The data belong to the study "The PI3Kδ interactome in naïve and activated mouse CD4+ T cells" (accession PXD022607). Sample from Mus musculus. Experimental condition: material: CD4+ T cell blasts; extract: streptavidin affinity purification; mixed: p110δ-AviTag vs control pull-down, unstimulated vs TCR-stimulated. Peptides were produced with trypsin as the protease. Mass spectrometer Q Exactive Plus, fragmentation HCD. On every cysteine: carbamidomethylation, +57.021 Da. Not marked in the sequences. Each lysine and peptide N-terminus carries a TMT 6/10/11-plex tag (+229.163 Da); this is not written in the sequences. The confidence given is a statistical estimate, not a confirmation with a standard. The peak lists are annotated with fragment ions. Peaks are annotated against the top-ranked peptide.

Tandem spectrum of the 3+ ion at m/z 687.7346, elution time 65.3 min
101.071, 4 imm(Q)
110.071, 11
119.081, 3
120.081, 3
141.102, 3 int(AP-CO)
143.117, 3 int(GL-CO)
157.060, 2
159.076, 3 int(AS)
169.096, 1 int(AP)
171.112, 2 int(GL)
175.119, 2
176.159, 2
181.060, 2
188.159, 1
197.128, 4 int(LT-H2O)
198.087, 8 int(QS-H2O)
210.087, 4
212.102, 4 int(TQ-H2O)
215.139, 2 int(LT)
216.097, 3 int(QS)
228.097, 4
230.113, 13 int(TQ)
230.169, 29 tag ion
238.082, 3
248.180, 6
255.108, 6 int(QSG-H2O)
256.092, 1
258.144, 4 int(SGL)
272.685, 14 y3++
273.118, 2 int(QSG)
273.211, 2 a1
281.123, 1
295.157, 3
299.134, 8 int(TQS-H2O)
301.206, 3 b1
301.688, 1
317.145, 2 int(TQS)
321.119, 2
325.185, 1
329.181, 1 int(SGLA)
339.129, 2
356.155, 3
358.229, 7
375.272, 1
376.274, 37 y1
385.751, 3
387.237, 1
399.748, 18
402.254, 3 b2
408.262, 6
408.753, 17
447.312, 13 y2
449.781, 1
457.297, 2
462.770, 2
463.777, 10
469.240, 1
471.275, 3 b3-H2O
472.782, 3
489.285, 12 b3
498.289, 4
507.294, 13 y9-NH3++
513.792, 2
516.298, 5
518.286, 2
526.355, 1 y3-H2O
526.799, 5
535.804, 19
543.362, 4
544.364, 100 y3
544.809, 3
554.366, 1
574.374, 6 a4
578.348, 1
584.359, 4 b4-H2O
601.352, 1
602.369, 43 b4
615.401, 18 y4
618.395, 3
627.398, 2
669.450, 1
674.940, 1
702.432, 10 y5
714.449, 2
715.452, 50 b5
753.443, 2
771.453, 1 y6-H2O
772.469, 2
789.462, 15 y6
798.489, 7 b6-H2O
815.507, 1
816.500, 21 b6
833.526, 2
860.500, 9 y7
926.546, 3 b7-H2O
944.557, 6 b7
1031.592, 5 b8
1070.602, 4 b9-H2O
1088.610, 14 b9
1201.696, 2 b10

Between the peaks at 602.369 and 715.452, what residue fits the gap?
The two peaks differ by 113.083; this matches leucine or isoleucine (L/I), residue mass 113.084.

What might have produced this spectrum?
- ATSLLTQSGLASSAPAK (prob. 0.99)